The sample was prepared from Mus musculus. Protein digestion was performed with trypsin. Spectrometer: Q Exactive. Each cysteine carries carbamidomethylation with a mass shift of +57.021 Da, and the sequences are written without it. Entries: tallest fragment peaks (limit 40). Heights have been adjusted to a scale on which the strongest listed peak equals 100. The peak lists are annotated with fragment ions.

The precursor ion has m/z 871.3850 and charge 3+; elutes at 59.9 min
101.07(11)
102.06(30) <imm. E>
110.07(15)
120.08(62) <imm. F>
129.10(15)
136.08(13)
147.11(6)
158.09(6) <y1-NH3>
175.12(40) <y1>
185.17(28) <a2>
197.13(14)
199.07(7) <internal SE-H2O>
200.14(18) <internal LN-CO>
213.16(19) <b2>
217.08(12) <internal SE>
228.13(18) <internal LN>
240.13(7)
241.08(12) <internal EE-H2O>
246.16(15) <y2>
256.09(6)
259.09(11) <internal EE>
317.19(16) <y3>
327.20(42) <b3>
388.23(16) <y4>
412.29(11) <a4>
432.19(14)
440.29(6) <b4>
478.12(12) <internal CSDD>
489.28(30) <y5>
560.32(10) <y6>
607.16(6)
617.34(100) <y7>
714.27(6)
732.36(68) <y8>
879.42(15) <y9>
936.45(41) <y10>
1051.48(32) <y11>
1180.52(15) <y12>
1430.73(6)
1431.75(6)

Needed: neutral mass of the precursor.
A neutral mass of 2611.133 Da follows from (m/z − 1.00728) × 3.

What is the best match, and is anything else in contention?
VLNICSDDELGSEEDGFDGATAAAR, near certain, 99%